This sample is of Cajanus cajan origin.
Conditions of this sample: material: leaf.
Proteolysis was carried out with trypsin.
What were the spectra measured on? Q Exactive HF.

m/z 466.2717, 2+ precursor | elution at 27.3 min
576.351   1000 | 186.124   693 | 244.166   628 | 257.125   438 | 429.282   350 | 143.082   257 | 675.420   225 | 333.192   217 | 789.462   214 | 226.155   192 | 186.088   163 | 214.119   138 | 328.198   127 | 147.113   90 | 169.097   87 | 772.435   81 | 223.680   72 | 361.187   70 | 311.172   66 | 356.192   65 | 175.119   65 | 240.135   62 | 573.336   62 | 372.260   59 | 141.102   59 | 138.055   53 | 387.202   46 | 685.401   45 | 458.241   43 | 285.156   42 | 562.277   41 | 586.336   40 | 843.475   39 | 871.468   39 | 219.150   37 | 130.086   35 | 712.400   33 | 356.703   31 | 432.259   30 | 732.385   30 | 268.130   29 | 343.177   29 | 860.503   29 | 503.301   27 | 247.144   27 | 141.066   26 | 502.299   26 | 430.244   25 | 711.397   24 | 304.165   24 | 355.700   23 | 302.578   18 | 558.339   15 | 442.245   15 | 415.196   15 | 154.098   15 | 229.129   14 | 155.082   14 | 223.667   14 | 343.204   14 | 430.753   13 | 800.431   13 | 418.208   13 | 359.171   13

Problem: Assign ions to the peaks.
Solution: 130.086 is y1-NH3; 143.082 is b2; 147.113 is y1; 186.088 is int(AN); 186.124 is int(GK); 214.119 is int(NV); 219.150 is int(VF-CO); 226.155 is y2-H2O; 229.129 is a3; 244.166 is y2; 247.144 is int(VF); 257.125 is b3; 285.156 is int(ANV); 304.165 is int(VFG); 328.198 is a4; 333.192 is int(FGK); 356.192 is b4; 361.187 is int(NVF); 372.260 is y3; 418.208 is int(NVFG); 429.282 is y4; 430.244 is int(FGKP); 430.753 is y8++; 432.259 is int(VFGK); 576.351 is y5; 675.420 is y6; 772.435 is y7-NH3; 789.462 is y7; 843.475 is y8-NH3; 860.503 is y8

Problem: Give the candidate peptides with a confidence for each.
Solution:
1. AANVFGKPK, 99%

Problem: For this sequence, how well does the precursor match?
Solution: Theoretical m/z 466.2716; mass error +0.2 ppm.

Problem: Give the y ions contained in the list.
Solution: y1, y2, y3, y4, y5, y6, y7 and y8.

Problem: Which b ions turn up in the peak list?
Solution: b2, b3 and b4.